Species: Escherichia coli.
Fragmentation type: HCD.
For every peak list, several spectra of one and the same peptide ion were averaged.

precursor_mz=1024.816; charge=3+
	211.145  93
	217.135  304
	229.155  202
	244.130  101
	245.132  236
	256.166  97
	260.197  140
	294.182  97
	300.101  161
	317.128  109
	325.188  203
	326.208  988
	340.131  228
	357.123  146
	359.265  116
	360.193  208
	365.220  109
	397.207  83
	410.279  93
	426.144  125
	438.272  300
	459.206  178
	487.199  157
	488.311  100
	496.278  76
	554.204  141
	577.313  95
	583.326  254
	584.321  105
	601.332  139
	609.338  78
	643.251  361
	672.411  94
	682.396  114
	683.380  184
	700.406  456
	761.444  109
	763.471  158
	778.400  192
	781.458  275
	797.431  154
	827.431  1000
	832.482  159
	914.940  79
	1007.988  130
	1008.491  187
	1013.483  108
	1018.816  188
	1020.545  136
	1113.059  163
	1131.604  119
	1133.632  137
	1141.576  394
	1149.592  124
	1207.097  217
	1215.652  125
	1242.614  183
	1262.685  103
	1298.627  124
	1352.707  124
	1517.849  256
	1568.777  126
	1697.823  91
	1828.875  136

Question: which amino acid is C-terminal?
Lysine (K)

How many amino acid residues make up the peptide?
It contains 29 residues.

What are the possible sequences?
QGMGSQAMGPISVMESEHDEAGELLEVIK
Probability: 99%

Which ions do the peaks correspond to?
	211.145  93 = n/a
	217.135  304 = n/a
	229.155  202 = n/a
	244.130  101 = n/a
	245.132  236 = n/a
	256.166  97 = n/a
	260.197  140 = y(2)+
	294.182  97 = n/a
	300.101  161 = b(3)-NH3+
	317.128  109 = b(3)+
	325.188  203 = n/a
	326.208  988 = n/a
	340.131  228 = n/a
	357.123  146 = b(4)-NH3+
	359.265  116 = y(3)+
	360.193  208 = n/a
	365.220  109 = n/a
	397.207  83 = n/a
	410.279  93 = n/a
	426.144  125 = n/a
	438.272  300 = n/a
	459.206  178 = n/a
	487.199  157 = n/a
	488.311  100 = y(4)+
	496.278  76 = n/a
	554.204  141 = n/a
	577.313  95 = n/a
	583.326  254 = n/a
	584.321  105 = n/a
	601.332  139 = n/a
	609.338  78 = n/a
	643.251  361 = b(7)-NH3+
	672.411  94 = n/a
	682.396  114 = n/a
	683.380  184 = n/a
	700.406  456 = n/a
	761.444  109 = n/a
	763.471  158 = n/a
	778.400  192 = n/a
	781.458  275 = n/a
	797.431  154 = n/a
	827.431  1000 = n/a
	832.482  159 = n/a
	914.940  79 = y(16)++
	1007.988  130 = y(18)++
	1008.491  187 = y(18)++ iso1
	1013.483  108 = n/a
	1018.816  188 = precursor-H2O+++
	1020.545  136 = n/a
	1113.059  163 = y(20)++
	1131.604  119 = n/a
	1133.632  137 = n/a
	1141.576  394 = y(21)++
	1149.592  124 = n/a
	1207.097  217 = y(22)++
	1215.652  125 = y(11)+
	1242.614  183 = y(23)++
	1262.685  103 = n/a
	1298.627  124 = n/a
	1352.707  124 = y(12)+
	1517.849  256 = n/a
	1568.777  126 = y(14)+
	1697.823  91 = y(15)+
	1828.875  136 = y(16)+

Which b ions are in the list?
b3.

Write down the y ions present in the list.
y2, y3, y4, y11, y12, y14, y15, y16, y18, y20, y21, y22 and y23.

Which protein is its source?
Iron-sulfur cluster repair protein YtfE (ytfE, P69506), residues 143 to 171.

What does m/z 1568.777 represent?
The signal at m/z 1568.777 corresponds to y(14)+, namely the last 14 residues (SEHDEAGELLEVIK), charge 1+.